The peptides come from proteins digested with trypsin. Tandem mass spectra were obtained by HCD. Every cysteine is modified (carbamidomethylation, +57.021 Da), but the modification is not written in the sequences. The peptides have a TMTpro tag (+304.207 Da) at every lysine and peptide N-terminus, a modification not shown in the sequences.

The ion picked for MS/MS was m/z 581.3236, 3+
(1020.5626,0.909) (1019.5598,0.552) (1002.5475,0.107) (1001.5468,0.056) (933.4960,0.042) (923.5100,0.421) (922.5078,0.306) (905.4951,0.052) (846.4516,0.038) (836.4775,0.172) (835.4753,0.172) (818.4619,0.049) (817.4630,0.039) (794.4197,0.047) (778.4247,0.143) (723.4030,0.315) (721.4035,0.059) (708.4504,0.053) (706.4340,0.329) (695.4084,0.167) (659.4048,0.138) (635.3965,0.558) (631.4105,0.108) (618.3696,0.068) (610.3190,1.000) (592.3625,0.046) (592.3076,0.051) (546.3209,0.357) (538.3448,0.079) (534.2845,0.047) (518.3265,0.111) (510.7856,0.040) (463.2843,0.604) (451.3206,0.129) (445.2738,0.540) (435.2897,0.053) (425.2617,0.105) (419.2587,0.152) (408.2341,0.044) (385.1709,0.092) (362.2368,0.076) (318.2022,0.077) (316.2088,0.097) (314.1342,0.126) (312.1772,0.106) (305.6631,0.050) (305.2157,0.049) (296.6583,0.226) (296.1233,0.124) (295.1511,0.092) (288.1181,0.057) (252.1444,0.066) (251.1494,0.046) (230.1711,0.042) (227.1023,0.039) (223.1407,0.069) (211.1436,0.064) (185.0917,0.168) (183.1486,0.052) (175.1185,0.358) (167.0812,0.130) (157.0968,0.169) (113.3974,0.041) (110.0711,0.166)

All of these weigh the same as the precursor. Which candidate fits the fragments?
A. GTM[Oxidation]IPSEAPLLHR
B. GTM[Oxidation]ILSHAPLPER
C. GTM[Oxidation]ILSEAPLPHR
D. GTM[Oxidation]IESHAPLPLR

It is A, GTM[Oxidation]IPSEAPLLHR. b and y ions matched in the spectrum: 14 for A, 8 for B, 9 for C and 6 for D.

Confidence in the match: very strong, 99%
Fragment annotation:
mz,ion
610.3190,b3
463.2843,b2
635.3965,y5
1019.5598,y9
445.2738,b2-H2O
175.1185,y1
546.3209,b3-CH4SO
706.4340,y6
723.4030,b4
922.5078,y8
836.4775,y7 isotope
835.4753,y7
157.0968,internal PS-CO
185.0917,internal PS
695.4084,a4
110.0711,Imm-H
659.4048,b4-CH4SO
167.0812,internal PS-H2O
314.1342,internal PSE
296.1233,internal PSE-H2O
312.1772,y2
425.2617,y3
385.1709,internal PSEA
295.1511,y2-NH3
538.3448,y4
318.2022,y5++
362.2368,b1
618.3696,y5-NH3
211.1436,internal IP
288.1181,internal SEA
1001.5468,y9-H2O
435.2897,a2
183.1486,internal IP-CO
592.3076,b3-H2O
305.2157,whole tag
251.1494,internal LH
408.2341,y3-NH3
817.4630,y7-H2O